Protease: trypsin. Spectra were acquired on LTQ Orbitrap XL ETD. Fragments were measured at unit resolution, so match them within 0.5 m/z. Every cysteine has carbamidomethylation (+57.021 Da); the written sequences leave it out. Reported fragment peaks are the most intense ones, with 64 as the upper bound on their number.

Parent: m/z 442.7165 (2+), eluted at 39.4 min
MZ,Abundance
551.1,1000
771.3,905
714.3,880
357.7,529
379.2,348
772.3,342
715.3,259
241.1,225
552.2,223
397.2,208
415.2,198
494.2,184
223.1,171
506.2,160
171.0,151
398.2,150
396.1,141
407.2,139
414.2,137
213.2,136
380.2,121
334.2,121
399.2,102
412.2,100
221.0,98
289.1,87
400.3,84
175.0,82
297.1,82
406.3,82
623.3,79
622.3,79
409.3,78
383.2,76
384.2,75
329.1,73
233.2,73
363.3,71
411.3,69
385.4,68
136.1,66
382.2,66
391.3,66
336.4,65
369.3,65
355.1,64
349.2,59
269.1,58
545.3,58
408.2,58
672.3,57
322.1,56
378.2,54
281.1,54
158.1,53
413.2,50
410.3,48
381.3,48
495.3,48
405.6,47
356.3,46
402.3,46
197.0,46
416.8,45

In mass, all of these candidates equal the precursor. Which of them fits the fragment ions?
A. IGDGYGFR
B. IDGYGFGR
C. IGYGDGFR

The answer is C.

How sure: 99%
Interpreted peaks: immonium Y (136.1) | y1-NH3 (158.1) | b2 (171.0) | y1 (175.0) | y2 (322.1) | b3 (334.2) | y6 2+ (357.7) | y3 (379.2) | y3 M+1 (380.2) | b4 (391.3) | y4 (494.2) | y4 M+1 (495.3) | b5 (506.2) | b6-H2O (545.3) | y5 (551.1) | y5 M+1 (552.2) | y6 (714.3) | y6 M+1 (715.3) | y7 (771.3) | y7 M+1 (772.3)